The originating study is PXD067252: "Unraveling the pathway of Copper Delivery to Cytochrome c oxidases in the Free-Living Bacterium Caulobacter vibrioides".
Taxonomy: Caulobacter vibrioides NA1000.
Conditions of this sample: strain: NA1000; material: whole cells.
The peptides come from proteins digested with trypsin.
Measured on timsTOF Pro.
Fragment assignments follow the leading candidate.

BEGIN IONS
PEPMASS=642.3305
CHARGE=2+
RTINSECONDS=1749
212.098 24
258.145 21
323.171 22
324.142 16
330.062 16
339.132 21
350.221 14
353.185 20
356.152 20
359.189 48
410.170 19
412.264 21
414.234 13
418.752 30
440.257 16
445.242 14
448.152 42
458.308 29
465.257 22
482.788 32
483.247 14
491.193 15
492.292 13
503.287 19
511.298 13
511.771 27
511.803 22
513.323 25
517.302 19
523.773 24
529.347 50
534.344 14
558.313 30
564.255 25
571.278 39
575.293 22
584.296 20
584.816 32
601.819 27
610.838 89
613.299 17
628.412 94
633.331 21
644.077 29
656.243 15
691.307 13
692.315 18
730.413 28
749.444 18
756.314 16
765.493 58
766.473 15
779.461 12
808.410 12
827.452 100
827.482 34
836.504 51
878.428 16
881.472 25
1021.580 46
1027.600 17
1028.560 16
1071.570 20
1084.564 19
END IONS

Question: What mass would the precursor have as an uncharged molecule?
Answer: Using (m/z − 1.00728) × 2, the mass is 1282.646 Da.

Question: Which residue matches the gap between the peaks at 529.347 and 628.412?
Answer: The match is valine (V): gap 99.065, residue mass 99.068.

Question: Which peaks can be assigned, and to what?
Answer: y5 = 529.347, y6 +V = 628.412, y8 +AH = 836.504, y8^2+ = 418.752, y10^2+ +GA = 482.788, y11 +G = 1021.580, y11^2+ = 511.298, y12^2+ +M(+15.99) = 584.816, b5 = 448.152, b7 +AH = 656.243, precursor-H2O^2+ = 633.331

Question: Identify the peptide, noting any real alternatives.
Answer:
- DM(+15.99)GGAAHVLALGR: 99%

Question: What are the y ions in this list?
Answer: y5, y6, y8, y10, y11 and y12.

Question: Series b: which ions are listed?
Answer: b5 and b7.

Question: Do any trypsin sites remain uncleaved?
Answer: Missed cleavages: none.